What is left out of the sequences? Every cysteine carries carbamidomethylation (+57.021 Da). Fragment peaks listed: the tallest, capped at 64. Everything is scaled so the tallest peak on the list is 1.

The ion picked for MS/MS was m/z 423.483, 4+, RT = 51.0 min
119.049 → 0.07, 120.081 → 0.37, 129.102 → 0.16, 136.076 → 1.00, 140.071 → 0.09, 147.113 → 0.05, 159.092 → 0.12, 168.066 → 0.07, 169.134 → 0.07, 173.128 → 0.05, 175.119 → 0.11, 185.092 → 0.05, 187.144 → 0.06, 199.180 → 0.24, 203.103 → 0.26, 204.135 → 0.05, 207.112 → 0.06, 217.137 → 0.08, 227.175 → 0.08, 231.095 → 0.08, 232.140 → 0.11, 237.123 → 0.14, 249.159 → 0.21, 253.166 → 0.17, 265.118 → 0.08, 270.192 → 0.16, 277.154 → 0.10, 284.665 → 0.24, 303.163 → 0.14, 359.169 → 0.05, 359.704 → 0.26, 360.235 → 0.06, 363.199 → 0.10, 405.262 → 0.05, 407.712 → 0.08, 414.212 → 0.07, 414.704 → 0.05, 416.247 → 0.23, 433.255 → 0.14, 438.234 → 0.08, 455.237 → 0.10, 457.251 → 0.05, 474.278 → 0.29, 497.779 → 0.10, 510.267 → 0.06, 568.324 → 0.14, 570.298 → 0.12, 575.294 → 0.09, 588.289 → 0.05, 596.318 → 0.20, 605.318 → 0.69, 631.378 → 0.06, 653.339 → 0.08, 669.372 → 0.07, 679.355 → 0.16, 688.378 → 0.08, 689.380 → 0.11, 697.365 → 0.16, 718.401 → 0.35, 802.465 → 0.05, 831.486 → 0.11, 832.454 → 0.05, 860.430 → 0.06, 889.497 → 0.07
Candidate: IRYYTYLIMNKGR - high, 99%
Modifications: none
Formula: C78H123N21O19S
Share of listed intensity explained: 64%
Bond coverage: 11 of 12
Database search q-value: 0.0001
Species: Homo sapiens
Precursor neutral mass: 1689.903 Da
Interpreted peaks: 136.08 (imm Y), 605.32 (y_5), 718.40 (y_6), 474.28 (y_4), 359.70 (y_6²⁺), 199.18 (internal LI-CO), 416.25 (y_7²⁺), 249.16 (internal YL-CO), 596.32 (b_4), 253.17 (b_2-NH3), 697.37 (b_5), 270.19 (b_2), 679.36 (b_5-H2O), 568.32 (a_4), 303.16 (y_5²⁺), 433.26 (b_3), 237.12 (internal YT-CO), 232.14 (y_2), 831.49 (y_7), 175.12 (y_1), 277.15 (internal YL), 497.78 (y_8²⁺), 227.18 (internal LI), 265.12 (internal YT), 669.37 (a_5), 860.43 (b_6), 360.24 (y_3), 588.29 (y_5-NH3), 405.26 (a_3), 457.25 (y_4-NH3)

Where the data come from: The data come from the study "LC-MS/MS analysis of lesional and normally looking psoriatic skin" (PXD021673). The sample analysed here came from Homo sapiens. Cleavage enzyme: trypsin. Precursors were fragmented using HCD; instrument: Q Exactive.